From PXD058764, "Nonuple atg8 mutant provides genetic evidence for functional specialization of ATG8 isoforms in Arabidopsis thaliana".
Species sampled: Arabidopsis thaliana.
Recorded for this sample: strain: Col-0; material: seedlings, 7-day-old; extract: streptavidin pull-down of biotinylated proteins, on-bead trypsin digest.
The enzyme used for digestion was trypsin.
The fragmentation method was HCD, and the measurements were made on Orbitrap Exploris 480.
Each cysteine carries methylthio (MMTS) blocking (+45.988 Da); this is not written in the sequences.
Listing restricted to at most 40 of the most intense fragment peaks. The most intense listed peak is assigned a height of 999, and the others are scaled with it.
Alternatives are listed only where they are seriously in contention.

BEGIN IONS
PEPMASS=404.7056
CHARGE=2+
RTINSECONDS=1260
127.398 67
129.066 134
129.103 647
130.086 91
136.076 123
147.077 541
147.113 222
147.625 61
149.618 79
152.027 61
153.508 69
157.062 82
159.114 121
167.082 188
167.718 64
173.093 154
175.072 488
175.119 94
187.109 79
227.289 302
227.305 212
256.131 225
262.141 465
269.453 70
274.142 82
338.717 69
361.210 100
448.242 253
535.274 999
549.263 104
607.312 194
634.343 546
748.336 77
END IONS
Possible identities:
  SSVSSVDK [secure]
Modifications: none; Molecular formula: C32H57N9O15; Calculated monoisotopic mass: 807.3974 Da; Precursor error: -0.9 ppm; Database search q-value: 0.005; Residues the ladder does not order: none
Peak identities: 147.113 [y_1] | 262.141 [y_2] | 361.210 [y_3] | 448.242 [y_4] | 535.274 [y_5] | 634.343 [y_6] | 175.072 [b_2] | 274.142 [b_3] | 129.103 [y_1-H2O] | 130.086 [y_1-NH3] | 157.062 [b_2-H2O] | 256.131 [b_3-H2O] | 147.077 [a_2] | 159.114 [internal-SV-CO] | 187.109 [internal-SV]